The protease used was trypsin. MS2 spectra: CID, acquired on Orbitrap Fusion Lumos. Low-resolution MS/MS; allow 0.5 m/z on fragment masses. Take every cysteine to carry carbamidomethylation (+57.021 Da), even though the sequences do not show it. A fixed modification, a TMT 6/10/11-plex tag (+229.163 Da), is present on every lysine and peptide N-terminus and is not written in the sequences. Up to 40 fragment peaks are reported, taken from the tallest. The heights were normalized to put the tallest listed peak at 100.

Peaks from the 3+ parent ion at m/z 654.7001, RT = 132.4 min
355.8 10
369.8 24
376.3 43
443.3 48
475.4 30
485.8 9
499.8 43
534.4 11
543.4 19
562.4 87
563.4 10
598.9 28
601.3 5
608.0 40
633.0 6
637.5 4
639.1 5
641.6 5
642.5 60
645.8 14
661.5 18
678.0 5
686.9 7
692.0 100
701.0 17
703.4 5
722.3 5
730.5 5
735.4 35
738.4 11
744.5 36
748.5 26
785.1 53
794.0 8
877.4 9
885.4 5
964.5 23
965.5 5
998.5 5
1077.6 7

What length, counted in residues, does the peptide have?
13 residues long.

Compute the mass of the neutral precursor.
It is 1961.078 Da, since (m/z − 1.00728) × 3 gives that value.

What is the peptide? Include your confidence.
NAWHFISESVSVK
Confidence: 99%

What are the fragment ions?
369.8 b4(2+) | 376.3 y1 | 443.3 b5(2+) | 475.4 y2 | 499.8 b6(2+) | 534.4 b7-H2O(2+) or y12-H2O(3+) | 543.4 b7(2+) | 562.4 y3 | 563.4 y3 isotope | 598.9 b8-H2O(2+) | 601.3 b3 | 608.0 b8(2+) | 642.5 b9-H2O(2+) | 661.5 y4 | 692.0 b10-H2O(2+) | 701.0 b10(2+) | 730.5 y5-H2O | 735.4 b11-H2O(2+) | 738.4 b4 | 744.5 b11(2+) | 748.5 y5 | 785.1 b12-H2O(2+) | 794.0 b12(2+) | 877.4 y6 | 885.4 b5 | 964.5 y7 | 965.5 y7 isotope | 998.5 b6 | 1077.6 y8

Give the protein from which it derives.
Sacsin (SACS, Q9NZJ4), residues 3246 to 3258.

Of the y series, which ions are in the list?
y1, y2, y3, y4, y5, y6, y7 and y8.

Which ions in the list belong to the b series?
b3, b4, b5, b6, b7, b8, b10, b11 and b12.